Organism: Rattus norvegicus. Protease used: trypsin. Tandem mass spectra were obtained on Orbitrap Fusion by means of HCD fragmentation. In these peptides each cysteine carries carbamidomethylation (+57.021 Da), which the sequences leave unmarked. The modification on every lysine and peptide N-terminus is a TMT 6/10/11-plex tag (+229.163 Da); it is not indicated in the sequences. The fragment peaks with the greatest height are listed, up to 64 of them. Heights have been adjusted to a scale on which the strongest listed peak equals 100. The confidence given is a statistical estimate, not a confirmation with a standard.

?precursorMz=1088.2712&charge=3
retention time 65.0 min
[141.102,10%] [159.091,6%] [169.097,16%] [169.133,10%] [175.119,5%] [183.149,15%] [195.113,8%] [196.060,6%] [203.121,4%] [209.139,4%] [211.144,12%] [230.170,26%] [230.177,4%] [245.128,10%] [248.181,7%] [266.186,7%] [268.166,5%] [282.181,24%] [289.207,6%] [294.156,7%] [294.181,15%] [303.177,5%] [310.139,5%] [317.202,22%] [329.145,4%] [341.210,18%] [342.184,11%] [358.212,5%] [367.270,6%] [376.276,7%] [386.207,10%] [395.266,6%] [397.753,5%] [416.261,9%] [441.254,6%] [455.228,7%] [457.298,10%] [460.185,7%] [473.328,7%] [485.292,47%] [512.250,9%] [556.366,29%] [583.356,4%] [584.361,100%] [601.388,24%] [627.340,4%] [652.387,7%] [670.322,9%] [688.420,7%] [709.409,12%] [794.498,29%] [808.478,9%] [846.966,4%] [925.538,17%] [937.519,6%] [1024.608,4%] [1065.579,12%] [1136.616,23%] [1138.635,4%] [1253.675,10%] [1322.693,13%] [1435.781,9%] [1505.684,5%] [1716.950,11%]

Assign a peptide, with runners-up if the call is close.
{"SPAVPIMVNDPPVPALLWAQEVGHVLAGR": "very high"}

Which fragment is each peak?
175.119 (y1+); 303.177 (y3+); 416.261 (y4+); 652.387 (y6+); 709.409 (y7+); 808.478 (y8+); 937.519 (y9+); 1065.579 (y10+); 1136.616 (y11+); 1322.693 (y12+); 1435.781 (y13+); 1716.950 (y16+); 317.202 (b1+); 485.292 (b3+); 584.361 (b4+); 794.498 (b6+); 925.538 (b7+); 1024.608 (b8+); 1253.675 (b10+); 289.207 (a1+); 457.298 (a3+); 556.366 (a4+); 141.102 (internal PA-CO); 169.097 (internal PA); 183.149 (internal PI-CO); 195.113 (internal PP); 211.144 (internal PI); 268.166 (internal PAV); 282.181 (internal PAL); 294.156 (internal VGH); 294.181 (internal PPV); 310.139 (internal DPP); 329.145 (internal VND); 342.184 (internal PIM); 395.266 (internal PALL); 441.254 (internal VPIM); 460.185 (internal MVND); 670.322 (internal PIMVND); 159.091 (imm. W); 230.170 (whole tag)